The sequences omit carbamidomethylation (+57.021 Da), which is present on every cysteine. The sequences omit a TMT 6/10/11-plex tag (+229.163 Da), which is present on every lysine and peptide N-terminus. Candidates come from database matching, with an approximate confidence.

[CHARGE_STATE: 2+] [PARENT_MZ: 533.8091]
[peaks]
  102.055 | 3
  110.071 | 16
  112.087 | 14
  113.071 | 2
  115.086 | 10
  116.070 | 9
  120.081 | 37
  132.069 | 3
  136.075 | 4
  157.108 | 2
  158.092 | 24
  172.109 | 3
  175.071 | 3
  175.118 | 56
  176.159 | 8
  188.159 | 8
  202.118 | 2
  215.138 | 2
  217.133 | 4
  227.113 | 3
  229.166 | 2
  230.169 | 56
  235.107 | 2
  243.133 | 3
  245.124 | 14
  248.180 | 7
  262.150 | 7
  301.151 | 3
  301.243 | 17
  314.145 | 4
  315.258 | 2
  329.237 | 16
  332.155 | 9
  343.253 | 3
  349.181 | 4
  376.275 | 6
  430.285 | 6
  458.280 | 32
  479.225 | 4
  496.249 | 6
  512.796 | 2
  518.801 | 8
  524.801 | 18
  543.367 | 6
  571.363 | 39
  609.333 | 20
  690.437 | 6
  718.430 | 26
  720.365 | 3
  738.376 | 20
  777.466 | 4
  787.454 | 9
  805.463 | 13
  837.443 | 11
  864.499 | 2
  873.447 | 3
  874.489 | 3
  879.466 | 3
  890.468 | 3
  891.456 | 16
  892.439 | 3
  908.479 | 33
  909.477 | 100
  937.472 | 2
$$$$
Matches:
1. VELFSSR [0.99]
Modifications: only the fixed ones; Error: +1.4 ppm; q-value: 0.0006; Organism: Nematostella vectensis; Neutral mass: 1065.604 Da
Matched peaks:
| m/z | ion |
|---|---|
| 102.055 | immonium E |
| 112.087 | immonium R-NH3 |
| 120.081 | immonium F |
| 157.108 | y1-H2O |
| 158.092 | y1-NH3 |
| 175.071 | internal SS |
| 175.118 | y1 |
| 215.138 | internal EL-CO |
| 230.169 | tag ion |
| 235.107 | internal FS |
| 243.133 | internal EL |
| 245.124 | y2-NH3 |
| 262.150 | y2 |
| 301.243 | a1 |
| 329.237 | b1 |
| 332.155 | y3-NH3 |
| 349.181 | y3 |
| 430.285 | a2 |
| 458.280 | b2 |
| 479.225 | y4-NH3 |
| 496.249 | y4 |
| 524.801 | precursor-H2O^2 |
| 543.367 | a3 |
| 571.363 | b3 |
| 609.333 | y5 |
| 690.437 | a4 |
| 718.430 | b4 |
| 720.365 | y6-H2O |
| 738.376 | y6 |
| 777.466 | a5 |
| 787.454 | b5-H2O |
| 805.463 | b5 |
| 874.489 | b6-H2O |

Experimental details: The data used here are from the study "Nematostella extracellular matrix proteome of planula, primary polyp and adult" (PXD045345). Organism: Nematostella vectensis. Sample conditions: material: decellularized mesoglea (extracellular matrix). The protease here was trypsin. MS instrument: Q Exactive.